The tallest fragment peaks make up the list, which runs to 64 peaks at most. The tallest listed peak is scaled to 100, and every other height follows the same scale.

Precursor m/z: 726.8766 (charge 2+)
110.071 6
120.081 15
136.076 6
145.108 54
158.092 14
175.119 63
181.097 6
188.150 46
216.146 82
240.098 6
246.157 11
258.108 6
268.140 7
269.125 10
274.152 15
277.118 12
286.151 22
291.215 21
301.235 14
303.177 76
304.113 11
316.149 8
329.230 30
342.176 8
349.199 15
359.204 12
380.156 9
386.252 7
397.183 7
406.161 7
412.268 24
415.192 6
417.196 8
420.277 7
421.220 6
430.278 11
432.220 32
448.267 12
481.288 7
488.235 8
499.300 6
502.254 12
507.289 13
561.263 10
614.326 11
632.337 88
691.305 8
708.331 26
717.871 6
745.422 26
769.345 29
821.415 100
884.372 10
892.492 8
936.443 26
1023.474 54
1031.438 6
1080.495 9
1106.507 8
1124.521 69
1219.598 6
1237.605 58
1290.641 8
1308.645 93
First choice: [iTRAQ4plex]-ALTSDIFEEQR - 0.99
Mods: an iTRAQ 4-plex tag on the N-terminus; Chemical formula: C60[13C]3H101N16[15N]O22; Theoretical neutral mass: 1451.7378 Da; Precursor mass error: +0.6 ppm; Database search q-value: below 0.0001; From protein: Ribosyldihydronicotinamide dehydrogenase [quinone] (Nqo2, Q9JI75); Organism: Mus musculus; Measured neutral mass: 1451.739 Da; Residues whose order the peaks leave open: none
Matched peaks:
- F immonium, 120.081
- tag ion, 145.108
- y1-17, 158.092
- y1, 175.119
- a1, 188.150
- b1, 216.146
- internal-EQ-18, 240.098
- internal-EQ, 258.108
- internal-FE, 277.118
- y2-17, 286.151
- a2, 301.235
- y2, 303.177
- internal-TSD, 304.113
- internal-SDI, 316.149
- b2, 329.230
- internal-FEE, 406.161
- b3-18, 412.268
- y3-17, 415.192
- internal-LTSD, 417.196
- b3, 430.278
- y3, 432.220
- b4-18, 499.300
- y4, 561.263
- b5-18, 614.326
- b5, 632.337
- y5-17, 691.305
- y5, 708.331
- parent-18^2, 717.871
- b6, 745.422
- y6, 821.415
- b7, 892.492
- y7, 936.443
- y8, 1023.474
- y9-18, 1106.507
- y9, 1124.521
- y10-18, 1219.598
- y10, 1237.605

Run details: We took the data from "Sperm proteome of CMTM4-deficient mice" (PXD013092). Sample species: Mus musculus. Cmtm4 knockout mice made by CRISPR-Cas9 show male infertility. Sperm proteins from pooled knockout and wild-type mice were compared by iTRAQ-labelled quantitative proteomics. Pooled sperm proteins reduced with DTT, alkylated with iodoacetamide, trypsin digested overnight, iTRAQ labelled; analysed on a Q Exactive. Sample conditions: material: sperm; itraq mix: Cmtm4 knockout and wild type. For digestion, trypsin was used. Data acquired on Q Exactive.